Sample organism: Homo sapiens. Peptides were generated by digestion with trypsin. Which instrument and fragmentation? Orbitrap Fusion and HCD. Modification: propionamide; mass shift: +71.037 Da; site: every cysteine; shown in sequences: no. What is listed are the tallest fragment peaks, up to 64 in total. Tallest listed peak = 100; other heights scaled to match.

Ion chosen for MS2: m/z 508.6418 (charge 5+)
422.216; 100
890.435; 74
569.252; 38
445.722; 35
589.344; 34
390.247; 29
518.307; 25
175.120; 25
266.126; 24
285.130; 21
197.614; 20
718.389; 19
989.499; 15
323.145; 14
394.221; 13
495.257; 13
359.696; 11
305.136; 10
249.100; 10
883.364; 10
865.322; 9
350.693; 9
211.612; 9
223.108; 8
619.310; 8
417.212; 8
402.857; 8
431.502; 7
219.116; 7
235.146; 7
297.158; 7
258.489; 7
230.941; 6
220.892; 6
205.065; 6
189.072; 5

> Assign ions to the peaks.
  175.12 y(1)
  390.25 y(3)
  518.31 y(4)
  589.34 y(5)
  718.39 y(6)
  359.70 y(6)++
  417.21 y(7)++
  890.44 y(8)
  445.72 y(8)++
  989.50 y(9)
  495.26 y(9)++
  266.13 b(2)
  323.15 b(3)
  422.22 b(4)
  211.61 b(4)++
  569.25 b(5)
  285.13 b(5)++
  350.69 y(6)-H2O++
  249.10 b(2)-NH3
  305.14 b(3)-H2O
  394.22 a(4)
  205.07 GM[+15.9949] internal

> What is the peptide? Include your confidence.
HQGVM[+15.9949]VGM[+15.9949]GQKDSYVGDEAQSKR (secure)

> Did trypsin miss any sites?
Yes; the enzyme missed 2, after K11 and K22.

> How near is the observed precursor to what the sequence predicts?
Against the calculated m/z of 508.6391, the error is +5.3 ppm.

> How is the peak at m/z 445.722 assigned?
For m/z 445.722, the assignment is y(8)++: the last 8 residues (GDEAQSKR), charge 2+.

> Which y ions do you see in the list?
y1, y3, y4, y5, y6, y7, y8 and y9.